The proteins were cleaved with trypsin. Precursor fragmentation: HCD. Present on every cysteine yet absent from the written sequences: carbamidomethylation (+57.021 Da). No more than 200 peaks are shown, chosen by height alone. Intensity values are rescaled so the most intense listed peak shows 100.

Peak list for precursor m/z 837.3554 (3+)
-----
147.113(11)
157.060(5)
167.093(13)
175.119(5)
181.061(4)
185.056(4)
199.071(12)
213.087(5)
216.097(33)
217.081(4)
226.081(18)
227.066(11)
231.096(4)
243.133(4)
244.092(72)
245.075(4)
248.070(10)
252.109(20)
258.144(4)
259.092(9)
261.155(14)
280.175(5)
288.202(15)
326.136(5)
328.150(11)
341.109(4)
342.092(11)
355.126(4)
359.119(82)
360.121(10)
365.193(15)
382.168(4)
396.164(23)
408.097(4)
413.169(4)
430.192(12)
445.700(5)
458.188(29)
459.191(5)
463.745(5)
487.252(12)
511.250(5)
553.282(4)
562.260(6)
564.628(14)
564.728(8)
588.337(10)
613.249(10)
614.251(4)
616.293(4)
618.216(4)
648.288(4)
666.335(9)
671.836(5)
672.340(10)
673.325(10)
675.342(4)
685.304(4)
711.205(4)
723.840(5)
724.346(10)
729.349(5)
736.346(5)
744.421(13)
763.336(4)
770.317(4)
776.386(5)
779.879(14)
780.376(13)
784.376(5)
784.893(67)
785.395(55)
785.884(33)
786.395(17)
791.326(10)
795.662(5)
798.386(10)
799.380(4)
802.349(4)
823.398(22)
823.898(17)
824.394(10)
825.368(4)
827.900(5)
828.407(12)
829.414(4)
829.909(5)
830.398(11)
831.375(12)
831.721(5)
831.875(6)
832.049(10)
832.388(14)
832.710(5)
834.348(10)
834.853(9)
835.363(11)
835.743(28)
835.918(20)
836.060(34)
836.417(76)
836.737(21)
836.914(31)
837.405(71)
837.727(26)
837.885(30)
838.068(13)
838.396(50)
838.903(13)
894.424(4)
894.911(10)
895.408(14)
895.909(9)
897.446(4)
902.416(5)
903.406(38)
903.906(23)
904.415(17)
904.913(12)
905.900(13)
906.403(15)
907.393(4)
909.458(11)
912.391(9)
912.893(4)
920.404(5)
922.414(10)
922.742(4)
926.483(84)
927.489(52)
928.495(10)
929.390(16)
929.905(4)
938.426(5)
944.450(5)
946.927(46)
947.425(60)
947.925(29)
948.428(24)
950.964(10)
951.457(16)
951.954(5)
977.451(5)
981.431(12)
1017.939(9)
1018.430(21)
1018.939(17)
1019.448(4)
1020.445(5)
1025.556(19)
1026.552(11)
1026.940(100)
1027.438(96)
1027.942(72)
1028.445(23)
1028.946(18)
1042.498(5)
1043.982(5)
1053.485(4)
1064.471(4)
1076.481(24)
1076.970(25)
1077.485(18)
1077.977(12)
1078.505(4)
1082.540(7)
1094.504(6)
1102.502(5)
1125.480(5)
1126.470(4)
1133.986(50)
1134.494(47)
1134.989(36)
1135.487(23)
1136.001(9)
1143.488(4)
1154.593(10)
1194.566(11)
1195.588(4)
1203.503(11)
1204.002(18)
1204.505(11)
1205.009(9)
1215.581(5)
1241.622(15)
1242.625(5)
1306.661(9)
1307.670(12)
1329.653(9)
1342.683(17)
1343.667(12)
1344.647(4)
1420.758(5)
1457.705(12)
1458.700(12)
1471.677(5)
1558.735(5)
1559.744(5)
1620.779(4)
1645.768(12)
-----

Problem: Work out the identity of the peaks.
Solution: y1 147.113, int(TD-H2O) 199.071, a2 216.097, int(TD) 217.081, b2-H2O 226.081, b2-NH3 227.066, b2 244.092, int(ED) 245.075, int(CS) 248.070, y2 261.155, b3-H2O 341.109, b3-NH3 342.092, b3 359.119, b3 M+1 360.121, int(CSC) 408.097, a4 430.192, b4 458.188, b4 M+1 459.191, y7 2+ 463.745, y4 487.252, b5 618.216, int(PRWPE) 666.335, y11 2+ 671.836, y5 673.325, y12 2+ 729.349, y13 2+ 779.879, int(PRWPEN) 780.376, y14 2+ 823.398, y14 2+ M+1 823.898, y14 2+ M+2 824.394, y15 2+ 903.406, y15 2+ M+1 903.906, y15 2+ M+2 904.415, y15 2+ M+3 904.913, y7-NH3 909.458, y7 926.483, y7 M+1 927.489, y7 M+2 928.495, y16 2+ 946.927, y16 2+ M+1 947.425, y16 2+ M+2 947.925, y16 2+ M+3 948.428, y17-H2O 2+ 1017.939, y17-NH3 2+ 1018.430, y17-NH3 2+ M+1 1018.939, y17-NH3 2+ M+2 1019.448, y8 1025.556, y8 M+1 1026.552, y17 2+ 1026.940, y17 2+ M+1 1027.438, y17 2+ M+2 1027.942, y17 2+ M+3 1028.445, y18 2+ 1076.481, y19-NH3 2+ 1125.480, y19 2+ 1133.986, y19 2+ M+1 1134.494, y19 2+ M+2 1134.989, y19 2+ M+3 1135.487, y9 1154.593, y10 1241.622, y10 M+1 1242.625, y11 1342.683, y12 1457.705, y12 M+1 1458.700, y13 1558.735, y13 M+1 1559.744, y14 1645.768

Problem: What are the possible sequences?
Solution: NEDVCSCSTDTSEVPRWPENK
Posterior probability: 99%
Next best: none close